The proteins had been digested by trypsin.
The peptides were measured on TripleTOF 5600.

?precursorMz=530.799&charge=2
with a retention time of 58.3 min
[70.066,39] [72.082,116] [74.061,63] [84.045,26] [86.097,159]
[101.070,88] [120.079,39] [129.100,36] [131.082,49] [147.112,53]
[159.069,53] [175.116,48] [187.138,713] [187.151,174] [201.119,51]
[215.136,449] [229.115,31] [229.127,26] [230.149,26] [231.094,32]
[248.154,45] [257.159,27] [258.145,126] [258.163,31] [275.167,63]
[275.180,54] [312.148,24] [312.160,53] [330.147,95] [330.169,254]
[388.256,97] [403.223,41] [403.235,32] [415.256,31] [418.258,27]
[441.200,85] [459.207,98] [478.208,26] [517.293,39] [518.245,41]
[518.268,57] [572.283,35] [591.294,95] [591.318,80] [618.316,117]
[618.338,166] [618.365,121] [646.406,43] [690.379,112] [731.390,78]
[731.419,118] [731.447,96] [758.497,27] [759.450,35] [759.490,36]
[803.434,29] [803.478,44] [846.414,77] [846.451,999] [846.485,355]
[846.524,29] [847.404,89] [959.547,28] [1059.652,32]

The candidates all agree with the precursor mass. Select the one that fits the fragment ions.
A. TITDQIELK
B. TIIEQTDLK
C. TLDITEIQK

C - TLDITEIQK. The b and y ion matches total 4 for A, 4 for B and 10 for C.

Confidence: secure
Fragment assignments:
- y7, 846.451
- a2, 187.138
- b2, 215.136
- b3, 330.169
- y5, 618.338
- imm(L/I), 86.097
- y2-NH3, 258.145
- y6, 731.419
- DITE internal, 459.207
- y3, 388.256
- imm(Q), 101.070
- y2, 275.167
- a1, 74.061
- y1, 147.112
- b3-H2O, 312.160
- LD-CO internal, 201.119
- y4, 517.293
- y1-H2O, 129.100
- TE internal, 231.094
- LD internal, 229.115
- y8, 959.547
- y2-H2O, 257.159
- imm(E-H2O), 84.045